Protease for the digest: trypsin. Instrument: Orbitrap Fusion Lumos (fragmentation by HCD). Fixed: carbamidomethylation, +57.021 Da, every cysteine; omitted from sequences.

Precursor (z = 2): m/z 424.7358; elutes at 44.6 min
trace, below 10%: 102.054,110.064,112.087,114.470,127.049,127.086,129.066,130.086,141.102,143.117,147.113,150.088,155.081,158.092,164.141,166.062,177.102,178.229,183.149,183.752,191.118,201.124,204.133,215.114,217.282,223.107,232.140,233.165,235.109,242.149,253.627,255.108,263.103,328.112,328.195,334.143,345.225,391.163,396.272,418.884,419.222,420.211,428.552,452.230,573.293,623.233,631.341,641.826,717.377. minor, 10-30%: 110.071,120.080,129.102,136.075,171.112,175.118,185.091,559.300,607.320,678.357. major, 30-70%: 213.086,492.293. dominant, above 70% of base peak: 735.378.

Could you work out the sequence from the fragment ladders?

The precursor is at m/z 424.7358, its charge is 2+, and its neutral mass is 847.457 Da.

y ladder, starting at 19.018 for water plus a proton, read from the C-terminus:
y1 175.118: +156.100 = R
y2 232.140: +57.022 = G
y3 345.225: +113.085 = L/I
y4 492.293: +147.068 = F
y5 607.320: +115.027 = D
y6 678.357: +71.037 = A
y7 735.378: +57.021 = G
Mass difference, last y ion to MH+: 113.09 = L/I

Stepping through the b ions from the N-terminus, beginning from a proton (1.007):
b2 171.112: +170.105 = a gap consistent with A + V, or G + L/I
b3 242.149: +71.037 = A

Record: peptide IGADFLGR, matched; mass 847.455 Da, calculated. The mass differences alone cannot distinguish L from I.

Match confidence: 99%
What each peak is:
175.12 y1+
232.14 y2+
345.23 y3+
492.29 y4+
607.32 y5+
678.36 y6+
735.38 y7+
171.11 b2+
242.15 b3+
158.09 y1-NH3+
215.11 y2-NH3+
328.20 y3-NH3+
143.12 a2+
129.07 internal GA
235.11 internal DF-CO
263.10 internal DF
334.14 internal ADF
391.16 internal GADF
112.09 imm(R-NH3)
120.08 imm(F)